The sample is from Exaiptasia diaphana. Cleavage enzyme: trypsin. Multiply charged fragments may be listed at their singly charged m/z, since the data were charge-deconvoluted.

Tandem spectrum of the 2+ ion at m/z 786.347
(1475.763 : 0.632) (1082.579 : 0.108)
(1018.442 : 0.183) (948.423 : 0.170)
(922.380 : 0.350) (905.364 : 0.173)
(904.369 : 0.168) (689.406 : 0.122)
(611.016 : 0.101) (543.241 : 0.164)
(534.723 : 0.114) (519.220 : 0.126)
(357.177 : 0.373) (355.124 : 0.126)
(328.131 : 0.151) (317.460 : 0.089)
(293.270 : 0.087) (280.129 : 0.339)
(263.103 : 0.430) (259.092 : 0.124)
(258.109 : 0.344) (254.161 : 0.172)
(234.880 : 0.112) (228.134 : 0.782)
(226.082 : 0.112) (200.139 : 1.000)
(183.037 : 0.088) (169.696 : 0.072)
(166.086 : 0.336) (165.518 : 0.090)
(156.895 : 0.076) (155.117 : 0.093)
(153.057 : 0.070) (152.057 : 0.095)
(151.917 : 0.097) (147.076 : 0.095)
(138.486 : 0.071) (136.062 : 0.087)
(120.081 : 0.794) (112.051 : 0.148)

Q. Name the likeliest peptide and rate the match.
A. NLEADYDTLQENF
Estimated confidence: high

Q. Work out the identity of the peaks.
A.
* 120.081 = immonium F
* 166.086 = y(1)
* 200.139 = a(2)
* 228.134 = b(2)
* 258.109 = QE internal
* 263.103 = y(2)-NH3
* 280.129 = y(2)
* 357.177 = b(3)
* 519.220 = y(4)-H2O
* 543.241 = b(5)
* 904.369 = b(8)-H2O
* 905.364 = b(8)-H2O iso1
* 922.380 = b(8)
* 1018.442 = b(9)-NH3